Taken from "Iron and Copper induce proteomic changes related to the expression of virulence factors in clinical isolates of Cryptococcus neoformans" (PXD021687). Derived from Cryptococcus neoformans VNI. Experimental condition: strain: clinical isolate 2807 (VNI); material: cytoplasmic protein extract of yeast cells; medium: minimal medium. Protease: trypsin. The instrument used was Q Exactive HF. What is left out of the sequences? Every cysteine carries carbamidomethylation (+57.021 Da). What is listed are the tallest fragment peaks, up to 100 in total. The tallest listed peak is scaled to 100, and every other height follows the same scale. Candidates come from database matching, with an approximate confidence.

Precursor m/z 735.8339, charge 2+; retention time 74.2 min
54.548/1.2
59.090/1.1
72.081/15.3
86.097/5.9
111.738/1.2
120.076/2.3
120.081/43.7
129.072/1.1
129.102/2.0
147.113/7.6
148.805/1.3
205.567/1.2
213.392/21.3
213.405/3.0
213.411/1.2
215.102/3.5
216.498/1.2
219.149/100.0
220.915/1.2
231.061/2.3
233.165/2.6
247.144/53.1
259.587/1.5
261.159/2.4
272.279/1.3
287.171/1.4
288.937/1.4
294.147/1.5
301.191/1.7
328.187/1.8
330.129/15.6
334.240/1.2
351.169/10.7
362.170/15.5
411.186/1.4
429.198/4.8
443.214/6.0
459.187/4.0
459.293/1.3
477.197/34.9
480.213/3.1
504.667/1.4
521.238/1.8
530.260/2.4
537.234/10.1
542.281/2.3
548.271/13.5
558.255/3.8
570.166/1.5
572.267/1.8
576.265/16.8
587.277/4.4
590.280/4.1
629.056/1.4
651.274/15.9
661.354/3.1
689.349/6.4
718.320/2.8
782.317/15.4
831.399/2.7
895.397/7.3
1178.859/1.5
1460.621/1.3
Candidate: FVDDVLMNGEGM(+15.99)K
Est. probability: 99%
Monoisotopic mass: 1469.6531 Da | Bond coverage: 11 of 12 | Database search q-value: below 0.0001 | Protein match: Glucose-methanol-choline oxidoreductase (CNAG_05258, J9VS38) | Precursor neutral mass: 1469.653 Da
Matched peaks:
- 147.113: y1
- 294.147: y2
- 351.169: y3
- 480.213: y4
- 537.234: y5
- 651.274: y6
- 782.317: y7
- 895.397: y8
- 247.144: b2
- 362.170: b3
- 477.197: b4
- 576.265: b5
- 689.349: b6
- 129.102: y1-H2O
- 287.171: y3-CH4SO
- 587.277: y6-CH4SO
- 718.320: y7-CH4SO
- 831.399: y8-CH4SO
- 459.187: b4-H2O
- 558.255: b5-H2O
- 219.149: a2
- 548.271: a5
- 661.354: a6
- 215.102: VD internal
- 231.061: DD internal
- 328.187: DVL internal
- 330.129: VDD internal
- 429.198: VDDV internal
- 443.214: DDVL internal
- 72.081: imm(V)
- 86.097: imm(L/I)
- 120.081: imm(F)